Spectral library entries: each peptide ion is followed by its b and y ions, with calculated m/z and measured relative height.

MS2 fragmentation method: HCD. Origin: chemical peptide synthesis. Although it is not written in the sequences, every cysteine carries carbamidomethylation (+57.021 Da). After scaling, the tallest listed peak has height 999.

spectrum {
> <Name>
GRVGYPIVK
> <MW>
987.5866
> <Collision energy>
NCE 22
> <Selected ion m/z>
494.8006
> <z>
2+
# MZ	RelativeIntensity	Ion
147.113	569	y1
214.130	50	b2
246.181	579	y2
315.672	400	b6++
372.214	150	b7++
421.748	250	b8++
456.318	90	y4
533.283	160	b5
676.403	50	y6
743.420	999	b7
775.471	100	y7
842.488	839	b8
}

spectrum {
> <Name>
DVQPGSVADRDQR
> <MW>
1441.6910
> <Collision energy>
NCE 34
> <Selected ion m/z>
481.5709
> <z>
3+
# MZ	RelativeIntensity	Ion
175.119	80	y1
215.103	190	b2
287.656	80	y4++
303.178	989	y2
343.161	40	b3
380.688	70	y6++
418.204	30	y3
430.223	50	y7++
473.739	40	y8++
502.249	190	y9++
550.776	999	y10++
574.306	40	y4
614.805	120	y11++
683.336	10	b7
}

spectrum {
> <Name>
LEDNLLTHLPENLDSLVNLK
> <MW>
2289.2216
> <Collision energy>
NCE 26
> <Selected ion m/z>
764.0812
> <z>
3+
# MZ	RelativeIntensity	Ion
147.113	30	y1
243.134	330	b2
260.197	30	y2
358.161	20	b3
374.240	60	y3
468.743	40	b8++
472.204	30	b4
473.308	40	y4
525.285	20	b9++
585.288	30	b5
586.392	20	y5
621.340	210	y11++
638.333	10	b11++
673.424	140	y6
677.882	30	y12++
695.354	50	b12++
698.372	10	b6
746.412	70	y13++
751.896	30	b13++
788.451	190	y7
796.936	100	y14++
809.410	20	b14++
852.926	20	b15++
853.478	140	y15++
901.535	60	y8
909.468	10	b16++
910.020	130	y16++
936.479	70	b8
967.041	80	y17++
1015.578	110	y9
1024.555	999	y18++
1049.563	100	b9
1072.565	20	b19++
1089.076	230	y19++
1144.621	20	y10
1241.674	250	y11
1354.758	40	y12
}

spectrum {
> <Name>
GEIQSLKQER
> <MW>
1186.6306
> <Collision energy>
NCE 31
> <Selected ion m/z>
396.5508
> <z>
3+
# MZ	RelativeIntensity	Ion
175.119	420	y1
187.071	420	b2
280.661	188	y4++
304.162	188	y2
337.203	116	y5++
380.719	565	y6++
428.214	29	b4
432.220	608	y3
444.749	290	y7++
501.291	869	y8++
560.315	652	y4
673.399	203	y5
760.431	999	y6
888.490	174	y7
}

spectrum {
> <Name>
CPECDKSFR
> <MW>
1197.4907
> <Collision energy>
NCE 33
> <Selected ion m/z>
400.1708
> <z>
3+
# MZ	RelativeIntensity	Ion
175.119	440	y1
205.113	20	y3++
258.091	30	b2
269.161	80	y4++
322.187	290	y2
326.674	50	y5++
387.133	140	b3
406.690	380	y6++
409.219	999	y3
471.211	270	y7++
519.737	619	y8++
537.314	480	y4
652.341	330	y5
662.191	20	b5
812.372	480	y6
941.415	360	y7
}

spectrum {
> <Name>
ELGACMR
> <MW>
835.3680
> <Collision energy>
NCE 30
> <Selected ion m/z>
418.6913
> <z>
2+
# MZ	RelativeIntensity	Ion
175.119	140	y1
243.134	20	b2
269.117	40	y4++
297.628	20	y5++
306.159	150	y2
354.170	20	y6++
466.190	500	y3
537.227	130	y4
594.249	999	y5
707.333	30	y6
}

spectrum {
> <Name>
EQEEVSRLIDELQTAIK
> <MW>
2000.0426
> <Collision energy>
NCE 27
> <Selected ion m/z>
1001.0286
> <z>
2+
# MZ	RelativeIntensity	Ion
147.113	318	y1
260.197	348	y2
331.234	182	y3
432.282	227	y4
560.340	151	y5
664.820	182	b11++
673.424	197	y6
743.435	166	y13++
802.467	999	y7
835.915	197	b14++
858.395	151	b7
871.434	530	b15++
927.976	318	b16++
936.507	303	y16++
971.479	166	b8
1084.563	409	b9
1199.590	939	b10
1328.633	288	b11
1441.717	212	b12
1569.776	212	b13
1670.823	197	b14
1741.860	288	b15
1854.944	242	b16
}

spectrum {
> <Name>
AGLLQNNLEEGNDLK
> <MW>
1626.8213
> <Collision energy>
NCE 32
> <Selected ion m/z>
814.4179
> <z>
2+
# MZ	RelativeIntensity	Ion
129.066	20	b2
147.113	110	y1
242.150	999	b3
260.197	210	y2
355.234	190	b4
375.224	80	y3
483.293	50	b5
489.267	60	y4
546.288	320	y5
597.336	20	b6
637.305	30	y11++
675.331	280	y6
693.847	20	y12++
711.378	10	b7
804.373	300	y7
824.462	20	b8
917.457	180	y8
1031.500	170	y9
1145.543	380	y10
1273.602	180	y11
1386.686	50	y12
}

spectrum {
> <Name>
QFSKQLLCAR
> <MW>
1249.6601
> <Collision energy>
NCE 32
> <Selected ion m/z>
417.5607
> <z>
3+
# MZ	RelativeIntensity	Ion
175.119	230	y1
203.597	20	y3++
246.156	150	y2
260.139	20	y4++
276.134	10	b2
363.166	10	b3
406.187	999	y3
444.758	20	y7++
488.274	30	y8++
491.261	70	b4
519.271	589	y4
632.355	290	y5
760.413	150	y6
}

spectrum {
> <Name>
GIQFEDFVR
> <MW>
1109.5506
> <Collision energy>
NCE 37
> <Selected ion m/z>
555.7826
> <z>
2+
# MZ	RelativeIntensity	Ion
171.113	310	b2
175.119	480	y1
274.187	150	y2
299.171	150	b3
421.256	669	y3
446.240	10	b4
536.283	519	y4
665.325	599	y5
812.394	999	y6
940.452	420	y7
}